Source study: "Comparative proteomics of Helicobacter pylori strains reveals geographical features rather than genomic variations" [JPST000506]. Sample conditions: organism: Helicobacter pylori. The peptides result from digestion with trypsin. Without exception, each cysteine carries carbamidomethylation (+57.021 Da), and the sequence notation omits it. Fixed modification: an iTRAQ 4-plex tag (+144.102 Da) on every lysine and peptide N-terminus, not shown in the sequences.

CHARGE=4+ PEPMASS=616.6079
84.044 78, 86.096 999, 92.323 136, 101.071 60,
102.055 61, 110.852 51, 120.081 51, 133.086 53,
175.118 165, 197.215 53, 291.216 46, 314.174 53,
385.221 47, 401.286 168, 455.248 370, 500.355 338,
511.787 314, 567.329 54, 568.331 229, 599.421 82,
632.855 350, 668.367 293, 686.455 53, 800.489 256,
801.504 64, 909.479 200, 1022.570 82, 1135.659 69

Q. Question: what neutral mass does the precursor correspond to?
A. Multiplying (m/z − 1.00728) by 4 gives a neutral mass of 2462.402 Da.

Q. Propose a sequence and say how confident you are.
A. KFESEILEAISQNSVVIIR
Certainty: near certain

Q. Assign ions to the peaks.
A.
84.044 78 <imm. E-H2O>, 86.096 999 <imm. L/I>, 92.323 136 <unassigned>, 101.071 60 <imm. Q>,
102.055 61 <imm. E>, 110.852 51 <unassigned>, 120.081 51 <imm. F>, 133.086 53 <unassigned>,
175.118 165 <y1>, 197.215 53 <unassigned>, 291.216 46 <unassigned>, 314.174 53 <unassigned>,
385.221 47 <unassigned>, 401.286 168 <y3>, 455.248 370 <b5^2+>, 500.355 338 <y4>,
511.787 314 <b6^2+>, 567.329 54 <unassigned>, 568.331 229 <b7^2+>, 599.421 82 <y5>,
632.855 350 <b8^2+>, 668.367 293 <b9^2+>, 686.455 53 <y6>, 800.489 256 <y7>,
801.504 64 <unassigned>, 909.479 200 <b5>, 1022.570 82 <b6>, 1135.659 69 <b7>

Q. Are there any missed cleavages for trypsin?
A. 1, on the C-terminal side of K1.